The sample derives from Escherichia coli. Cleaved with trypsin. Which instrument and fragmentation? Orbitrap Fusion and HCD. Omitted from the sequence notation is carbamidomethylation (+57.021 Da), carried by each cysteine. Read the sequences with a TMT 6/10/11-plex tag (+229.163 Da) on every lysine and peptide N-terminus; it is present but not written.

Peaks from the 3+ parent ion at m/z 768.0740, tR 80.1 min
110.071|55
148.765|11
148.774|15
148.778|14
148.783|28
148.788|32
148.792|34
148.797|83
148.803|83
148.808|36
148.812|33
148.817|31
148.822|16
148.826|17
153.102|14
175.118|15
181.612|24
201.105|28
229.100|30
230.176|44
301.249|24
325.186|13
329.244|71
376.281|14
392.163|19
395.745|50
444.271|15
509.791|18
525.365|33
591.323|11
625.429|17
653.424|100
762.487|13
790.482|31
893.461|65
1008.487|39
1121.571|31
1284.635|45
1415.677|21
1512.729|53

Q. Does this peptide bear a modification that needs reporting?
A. No, none.

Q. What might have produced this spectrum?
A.
1) VPVQHPMYIDGQFVTWR | confident

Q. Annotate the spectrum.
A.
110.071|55 [immonium H]
148.765|11 [?]
148.774|15 [?]
148.778|14 [?]
148.783|28 [?]
148.788|32 [?]
148.792|34 [?]
148.797|83 [?]
148.803|83 [?]
148.808|36 [?]
148.812|33 [?]
148.817|31 [?]
148.822|16 [?]
148.826|17 [?]
153.102|14 [?]
175.118|15 [y(1)+]
181.612|24 [?]
201.105|28 [PM-CO internal]
229.100|30 [PM internal]
230.176|44 [?]
301.249|24 [a(1)+]
325.186|13 [PVQ internal]
329.244|71 [b(1)+]
376.281|14 [?]
392.163|19 [PMY internal]
395.745|50 [b(5)++]
444.271|15 [b(6)++]
509.791|18 [b(7)++]
525.365|33 [b(3)+]
591.323|11 [b(8)++]
625.429|17 [a(4)+]
653.424|100 [b(4)+]
762.487|13 [a(5)+]
790.482|31 [b(5)+]
893.461|65 [y(7)+]
1008.487|39 [y(8)+]
1121.571|31 [y(9)+]
1284.635|45 [y(10)+]
1415.677|21 [y(11)+]
1512.729|53 [y(12)+]

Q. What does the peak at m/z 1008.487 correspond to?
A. The ion y(8)+ gives the peak at m/z 1008.487; it corresponds to the last 8 residues (DGQFVTWR), charge 1+.

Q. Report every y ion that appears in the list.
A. y1, y7, y8, y9, y10, y11 and y12.

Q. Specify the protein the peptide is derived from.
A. Lactaldehyde dehydrogenase (aldA, P25553), residues 3 to 19.